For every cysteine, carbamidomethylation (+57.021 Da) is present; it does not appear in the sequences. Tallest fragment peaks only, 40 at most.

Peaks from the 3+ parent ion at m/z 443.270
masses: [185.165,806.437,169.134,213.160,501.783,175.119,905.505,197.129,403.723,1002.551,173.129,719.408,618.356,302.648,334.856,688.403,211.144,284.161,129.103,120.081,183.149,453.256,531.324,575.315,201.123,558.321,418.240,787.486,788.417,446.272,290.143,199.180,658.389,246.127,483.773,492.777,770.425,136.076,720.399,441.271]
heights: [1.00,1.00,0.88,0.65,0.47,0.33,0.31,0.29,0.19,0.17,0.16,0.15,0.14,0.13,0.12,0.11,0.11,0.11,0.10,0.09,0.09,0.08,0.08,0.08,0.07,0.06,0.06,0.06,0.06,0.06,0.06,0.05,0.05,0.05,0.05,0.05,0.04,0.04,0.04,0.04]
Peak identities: 175.119 y(1) +R | 290.143 y(2) +D | 418.240 y(3) +K | 531.324 y(4) +L | 618.356 y(5) +S | 719.408 y(6) +T | 806.437 y(7) +S | 403.723 y(7)++ | 905.505 y(8) +V | 453.256 y(8)++ | 1002.551 y(9) +P | 501.783 y(9)++ | 334.856 y(9)+++ | 558.321 y(10)++ +I | 213.160 b(2) +IV | 492.777 y(9)-H2O++ | 185.165 a(2) | 169.134 internal-PV-CO | 173.129 internal-SL-CO | 183.149 internal-IP-CO | 197.129 internal-PV | 201.123 internal-SL | 211.144 internal-IP | 284.161 internal-PVS
Rank 1: IVIPVSTSLKDR (very high, 99%)
Modifications: none
Calculated mass: 1326.7871 Da
Bonds covered: 10 of 11
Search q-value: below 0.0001
Stretches of unproven order: I1-V2

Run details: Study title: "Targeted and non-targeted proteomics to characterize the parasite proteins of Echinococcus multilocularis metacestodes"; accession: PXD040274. Sample source (organism): Echinococcus multilocularis. Experimental condition: material: metacestode vesicle tissue; method: nanoLC C18, Q Exactive, data-dependent label-free. The proteins were cleaved with trypsin. The peptide ions were fragmented by HCD.